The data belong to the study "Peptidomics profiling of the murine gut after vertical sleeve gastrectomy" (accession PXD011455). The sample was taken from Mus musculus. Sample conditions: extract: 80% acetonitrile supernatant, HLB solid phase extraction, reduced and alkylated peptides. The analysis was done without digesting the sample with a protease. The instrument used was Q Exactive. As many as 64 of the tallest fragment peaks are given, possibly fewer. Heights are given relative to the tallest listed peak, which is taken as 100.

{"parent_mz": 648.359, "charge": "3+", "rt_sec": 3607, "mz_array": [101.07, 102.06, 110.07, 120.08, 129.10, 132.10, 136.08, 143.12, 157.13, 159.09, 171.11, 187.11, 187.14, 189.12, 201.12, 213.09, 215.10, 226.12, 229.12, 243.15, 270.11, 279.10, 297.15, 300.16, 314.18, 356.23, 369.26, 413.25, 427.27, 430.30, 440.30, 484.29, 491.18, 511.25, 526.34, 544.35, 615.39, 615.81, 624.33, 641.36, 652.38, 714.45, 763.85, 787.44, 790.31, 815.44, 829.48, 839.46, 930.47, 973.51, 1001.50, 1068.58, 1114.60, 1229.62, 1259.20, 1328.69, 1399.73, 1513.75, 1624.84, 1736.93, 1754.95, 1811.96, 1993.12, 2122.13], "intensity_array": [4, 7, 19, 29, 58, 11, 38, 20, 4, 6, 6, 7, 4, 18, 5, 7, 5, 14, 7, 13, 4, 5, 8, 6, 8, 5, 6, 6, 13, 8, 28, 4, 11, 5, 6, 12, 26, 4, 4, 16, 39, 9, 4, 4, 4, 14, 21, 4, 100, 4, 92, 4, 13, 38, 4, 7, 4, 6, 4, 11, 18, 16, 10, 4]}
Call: VRLAPDYDALDVANKIGI
Assignment confidence: almost certain, 99%
Runners-up: none in contention
Modified residues: none; Molecular formula: C87H143N23O27; Bonds covered: 13 of 17; Source protein: Large ribosomal subunit protein uL23 (Rpl23a, P62751); Protein's organism: Mus musculus; Observed mass: 1942.055 Da
Identified fragments:
b2-NH3++	120.08
y1	132.10
imm. Y	136.08
y2-H2O	171.11
int. DV-CO	187.11
y2	189.12
int. LD-CO	201.12
int. PD	213.09
int. DV	215.10
int. LD	229.12
int. NK	243.15
int. DY	279.10
int. DAL	300.16
int. ANK	314.18
int. NKI	356.23
b3	369.26
int. VANK	413.25
int. ANKI	427.27
y4	430.30
b4	440.30
int. PDYD	491.18
y5	544.35
y6	615.39
b6	652.38
y7	714.45
a7	787.44
b7	815.44
y8	829.48
b8	930.47
a9	973.51
b9	1001.50
b10	1114.60
b11	1229.62
b12	1328.69
b13	1399.73
b14	1513.75
b15-NH3	1624.84
b16-H2O	1736.93
b16	1754.95
b17	1811.96